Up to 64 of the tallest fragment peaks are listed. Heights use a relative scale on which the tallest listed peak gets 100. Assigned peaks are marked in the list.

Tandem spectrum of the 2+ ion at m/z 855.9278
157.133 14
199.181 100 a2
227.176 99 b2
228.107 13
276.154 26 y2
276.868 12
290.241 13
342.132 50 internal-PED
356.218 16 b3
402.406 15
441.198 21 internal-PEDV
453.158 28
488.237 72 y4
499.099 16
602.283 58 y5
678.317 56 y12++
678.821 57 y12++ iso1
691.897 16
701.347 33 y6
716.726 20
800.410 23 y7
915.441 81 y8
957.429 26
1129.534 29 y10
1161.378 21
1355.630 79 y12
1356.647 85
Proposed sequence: LLEPEDVDVVNPDEK
Conf.: firm
PTMs: none
Chemical formula: C74H119N17O29
Monoisotopic mass: 1709.8360 Da
Precursor error: +3.0 ppm
Matched intensity: 74%
Bond coverage: 9 of 14
Protein match: Nesprin-2 (Syne2, Q6ZWQ0)
Position in protein: 260-274
Order not fixed by the main ion series: P4-E5, D6-V7, P12-D13, E14-K15

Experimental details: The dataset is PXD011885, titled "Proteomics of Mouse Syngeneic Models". Source organism: Mus musculus. Conditions of this sample: strain: LLCsr; tumor type: lung cancer; extract: membrane-enriched fraction. Protease: trypsin. The peptide ions were fragmented by HCD; the mass spectrometer was Q Exactive.